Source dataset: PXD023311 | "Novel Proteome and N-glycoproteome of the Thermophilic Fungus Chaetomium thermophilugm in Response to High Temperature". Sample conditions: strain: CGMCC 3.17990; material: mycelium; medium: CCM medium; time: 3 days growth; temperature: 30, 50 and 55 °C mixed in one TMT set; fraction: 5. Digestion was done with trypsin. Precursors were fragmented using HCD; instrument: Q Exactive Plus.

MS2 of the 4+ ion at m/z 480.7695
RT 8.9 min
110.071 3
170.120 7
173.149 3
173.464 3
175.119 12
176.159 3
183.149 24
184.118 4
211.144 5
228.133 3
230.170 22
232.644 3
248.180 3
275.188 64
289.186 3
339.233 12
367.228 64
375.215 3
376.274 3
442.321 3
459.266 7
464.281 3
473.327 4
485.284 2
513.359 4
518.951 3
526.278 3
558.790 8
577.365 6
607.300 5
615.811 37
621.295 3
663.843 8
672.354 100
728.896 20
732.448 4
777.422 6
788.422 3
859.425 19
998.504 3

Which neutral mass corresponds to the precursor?
With 1.00728 as the proton mass, (m/z − 1.00728) × 4 = 1919.049 Da.

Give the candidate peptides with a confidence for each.
(+229.16)-HPILNTRPSSENAVR, probability 0.99

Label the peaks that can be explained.
672.35 (y12++), 367.23 (b1), 615.81 (y11++), 183.15 (int(PI-CO)), 230.17 (whole tag), 728.90 (y13++), 859.43 (y8), 339.23 (a1), 175.12 (y1), 663.84 (y12-NH3++), 558.79 (y10++), 459.27 (y4), 777.42 (y14++), 577.37 (b3), 211.14 (int(PI)), 607.30 (y11-NH3++), 184.12 (b1++), 464.28 (b2), 289.19 (b3++), 228.13 (int(LN)), 232.64 (b2++), 998.50 (y9-NH3), 110.07 (immonium H), 788.42 (b12++), 485.28 (int(LNTR))

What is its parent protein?
Hydroxyacyl-thioester dehydratase-like protein (CTHT_0022880, G0S4H8, Chaetomium thermophilum), residues 113 to 127.

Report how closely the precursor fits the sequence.
The calculated m/z equals 480.7708; accordingly, the error equals -2.7 ppm.

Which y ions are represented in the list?
y1, y4, y8, y10, y11, y12, y13 and y14.

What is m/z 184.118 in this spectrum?
m/z 184.118 is due to b1++, that is, the first residue (H), charge 2+.